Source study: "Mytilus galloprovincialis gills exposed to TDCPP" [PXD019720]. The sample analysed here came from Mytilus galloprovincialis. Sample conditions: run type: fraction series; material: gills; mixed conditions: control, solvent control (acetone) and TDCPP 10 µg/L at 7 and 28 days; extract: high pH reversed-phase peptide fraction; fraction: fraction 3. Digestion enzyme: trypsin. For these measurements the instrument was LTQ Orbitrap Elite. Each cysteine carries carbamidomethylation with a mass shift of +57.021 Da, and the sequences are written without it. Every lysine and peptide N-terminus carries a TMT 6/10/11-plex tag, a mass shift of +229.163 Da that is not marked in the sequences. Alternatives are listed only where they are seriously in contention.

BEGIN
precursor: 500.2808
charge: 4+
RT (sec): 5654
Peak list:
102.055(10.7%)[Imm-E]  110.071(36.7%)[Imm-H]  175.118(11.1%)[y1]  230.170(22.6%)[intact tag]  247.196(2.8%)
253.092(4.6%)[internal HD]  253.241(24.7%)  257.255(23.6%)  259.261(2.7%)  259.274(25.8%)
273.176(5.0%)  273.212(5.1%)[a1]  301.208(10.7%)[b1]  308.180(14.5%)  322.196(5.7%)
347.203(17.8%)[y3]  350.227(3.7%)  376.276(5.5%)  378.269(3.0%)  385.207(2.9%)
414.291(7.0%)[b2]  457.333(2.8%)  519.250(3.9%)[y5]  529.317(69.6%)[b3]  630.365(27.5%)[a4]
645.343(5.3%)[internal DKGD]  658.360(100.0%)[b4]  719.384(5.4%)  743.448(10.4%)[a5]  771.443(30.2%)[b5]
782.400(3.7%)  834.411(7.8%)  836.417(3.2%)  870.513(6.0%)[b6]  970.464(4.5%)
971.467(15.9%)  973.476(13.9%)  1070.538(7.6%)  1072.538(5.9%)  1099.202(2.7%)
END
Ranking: {"AIDEIVHDKGDATR": "99%"}
Modified residues: only the fixed ones
Chemical formula: C80[13C]8H146N22[15N]2O28
Precursor error: -0.3 ppm
Share of listed intensity explained: 66%
Cleavages seen: 9 of 13
From protein: Collagen, type VI, alpha (MGAL_10B046108, A0A8B6EL31)
Protein's organism: Mytilus galloprovincialis
Residues whose order the peaks leave open: H7-K9, G10-D11, A12-T13